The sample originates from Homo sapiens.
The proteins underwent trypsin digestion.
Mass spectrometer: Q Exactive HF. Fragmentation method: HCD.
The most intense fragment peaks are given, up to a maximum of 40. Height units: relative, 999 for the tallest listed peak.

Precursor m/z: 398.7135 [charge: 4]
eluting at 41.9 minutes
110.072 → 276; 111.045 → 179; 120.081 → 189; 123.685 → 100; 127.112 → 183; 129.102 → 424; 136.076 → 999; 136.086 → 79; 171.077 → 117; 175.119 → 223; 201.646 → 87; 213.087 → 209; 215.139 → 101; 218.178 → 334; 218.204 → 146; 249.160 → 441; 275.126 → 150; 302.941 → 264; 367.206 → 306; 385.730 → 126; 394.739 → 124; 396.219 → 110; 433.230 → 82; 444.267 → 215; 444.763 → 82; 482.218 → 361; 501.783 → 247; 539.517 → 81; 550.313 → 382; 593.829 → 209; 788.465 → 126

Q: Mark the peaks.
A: y1 at 175.119, y3(2+) at 201.646, y6 at 788.465, y6(2+) at 394.739, y7(2+) at 444.267, y8(2+) at 501.783, y9(2+) at 550.313, y9(3+) at 367.206, y10(2+) at 593.829, y10(3+) at 396.219, y6-H2O(2+) at 385.730, a2 at 249.160, int(PD) at 213.087, imm(Y) at 136.076

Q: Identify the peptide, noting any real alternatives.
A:
1. YIESPDVEKEVKR (firm, 99%)